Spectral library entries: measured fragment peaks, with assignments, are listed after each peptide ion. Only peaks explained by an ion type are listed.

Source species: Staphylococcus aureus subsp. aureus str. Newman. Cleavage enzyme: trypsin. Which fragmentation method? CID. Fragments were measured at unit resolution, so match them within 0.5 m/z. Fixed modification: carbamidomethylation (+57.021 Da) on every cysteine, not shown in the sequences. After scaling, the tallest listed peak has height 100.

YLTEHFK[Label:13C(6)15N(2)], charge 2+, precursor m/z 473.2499
(249.14, 36) <a2> / (277.19, 11) <b2> / (302.22, 5) <y2> / (378.25, 2) <b3> / (439.26, 5) <y3> / (464.13, 100) <p-H2O^2+> /
(568.42, 7) <y4> / (644.34, 7) <b5> / (645.32, 3) <b5 13C> / (669.41, 92) <y5> / (773.47, 2) <b6-H2O> / (782.53, 7) <y6> /
(791.53, 4) <b6>
Reliability: almost certain, 99%

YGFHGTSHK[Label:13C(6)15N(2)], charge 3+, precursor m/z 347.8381
(136.03, 51) <imm Y> / (221.07, 9) <b2> / (332.20, 19) <b6^2+> / (341.92, 44) <p-H2O^3+> / (411.17, 29) <y7^2+> / (439.72, 100) <y8^2+> /
(444.38, 28) <b8^2+> / (537.31, 4) <y5>
Reliability: highly likely, 85%

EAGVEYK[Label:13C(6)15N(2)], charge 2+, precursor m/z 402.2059
(136.11, 2) <imm Y> / (155.18, 4) <y1> / (318.20, 15) <y2> / (339.17, 40) <b4-H2O> / (357.33, 2) <b4> / (393.08, 100) <p-H2O^2+> /
(447.27, 72) <y3> / (468.09, 8) <b5-H2O> / (603.42, 9) <y5> / (631.30, 5) <b6-H2O>
Reliability: almost certain, 99%

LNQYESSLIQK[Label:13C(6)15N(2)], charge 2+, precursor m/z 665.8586
(265.21, 5) <y2-H2O> / (266.20, 5) <y2-NH3> / (283.15, 10) <y2> / (339.14, 6) <b3-NH3> / (356.21, 20) <b3> / (396.27, 17) <y3> /
(501.30, 2) <b4-H2O> / (502.21, 7) <b4-NH3> / (509.44, 16) <y4> / (519.34, 22) <b4> / (543.29, 67) <y9-H2O^2+> / (552.23, 36) <y9^2+> /
(596.37, 23) <y5> / (609.34, 21) <y10^2+> / (631.39, 5) <b5-NH3> / (648.39, 47) <b5> / (657.02, 44) <p-H2O^2+> / (683.57, 53) <y6> /
(735.34, 4) <b6> / (794.51, 4) <y7-H2O> / (812.52, 82) <y7> / (918.55, 5) <b8-NH3> / (935.43, 15) <b8> / (975.53, 100) <y8> /
(976.59, 3) <y8 13C> / (1030.56, 7) <b9-H2O> / (1031.65, 13) <b9-NH3> / (1048.55, 11) <b9> / (1086.66, 9) <y9-NH3> / (1103.66, 40) <y9> /
(1159.64, 3) <b10-NH3> / (1176.71, 16) <b10>
Reliability: almost certain, 99%

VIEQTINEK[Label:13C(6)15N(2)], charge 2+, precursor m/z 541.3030
(185.14, 17) <a2> / (213.09, 20) <b2> / (342.21, 6) <b3> / (398.36, 18) <y3> / (399.41, 3) <y3 13C> / (435.33, 17) <y7^2+> /
(470.33, 5) <b4> / (511.41, 12) <y4> / (512.48, 3) <y4 13C> / (532.59, 71) <p-H2O^2+> / (612.39, 24) <y5> / (613.40, 5) <y5 13C> /
(684.37, 7) <b6> / (740.49, 24) <y6> / (741.44, 7) <y6 13C> / (851.60, 9) <y7-H2O> / (869.59, 100) <y7> / (870.56, 28) <y7 13C>
Reliability: almost certain, 99%